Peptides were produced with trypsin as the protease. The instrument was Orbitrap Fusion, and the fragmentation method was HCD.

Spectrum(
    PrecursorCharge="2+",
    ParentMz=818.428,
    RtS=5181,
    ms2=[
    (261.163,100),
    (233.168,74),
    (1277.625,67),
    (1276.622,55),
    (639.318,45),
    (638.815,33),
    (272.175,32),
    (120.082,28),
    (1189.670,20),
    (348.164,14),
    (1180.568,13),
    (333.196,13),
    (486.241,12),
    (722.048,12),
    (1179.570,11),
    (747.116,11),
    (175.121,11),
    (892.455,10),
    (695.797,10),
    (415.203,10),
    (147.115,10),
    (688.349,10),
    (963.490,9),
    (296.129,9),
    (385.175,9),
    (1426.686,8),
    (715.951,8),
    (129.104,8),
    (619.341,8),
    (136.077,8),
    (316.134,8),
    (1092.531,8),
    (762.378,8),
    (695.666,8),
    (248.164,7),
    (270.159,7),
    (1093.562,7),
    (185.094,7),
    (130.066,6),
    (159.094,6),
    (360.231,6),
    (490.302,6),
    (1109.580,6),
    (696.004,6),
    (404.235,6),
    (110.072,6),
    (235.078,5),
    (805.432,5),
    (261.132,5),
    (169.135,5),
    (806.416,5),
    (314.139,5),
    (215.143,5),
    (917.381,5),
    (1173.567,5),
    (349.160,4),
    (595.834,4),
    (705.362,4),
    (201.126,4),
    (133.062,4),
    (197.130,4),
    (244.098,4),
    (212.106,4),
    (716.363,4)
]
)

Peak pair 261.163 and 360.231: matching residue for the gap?
The residue matching the gap of 99.068 is valine (V), residue mass 99.068.

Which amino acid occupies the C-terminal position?
It is lysine (K).

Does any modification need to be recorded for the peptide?
Negative.

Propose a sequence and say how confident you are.
FLVPSEASWEEITK
Estimated probability: 0.99

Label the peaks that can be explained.
147.12 = y1, 248.16 = y2, 619.34 = y5, 892.46 = y7, 963.49 = y8, 1092.53 = y9, 1179.57 = y10, 1276.62 = y11, 638.82 = y11^2+, 688.35 = y12^2+, 261.16 = b2, 360.23 = b3, 129.10 = y1-H2O, 233.17 = a2, 169.14 = VP-CO internal, 185.09 = PS internal, 197.13 = VP internal, 215.14 = IT internal, 296.13 = PSE-H2O internal, 314.14 = PSE internal, 316.13 = WE internal, 385.18 = PSEA internal, 120.08 = immonium F, 159.09 = immonium W, 639.32 = y11^2+ iso1, 1180.57 = y10 iso1, 1277.63 = y11 iso1

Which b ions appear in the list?
b2 and b3.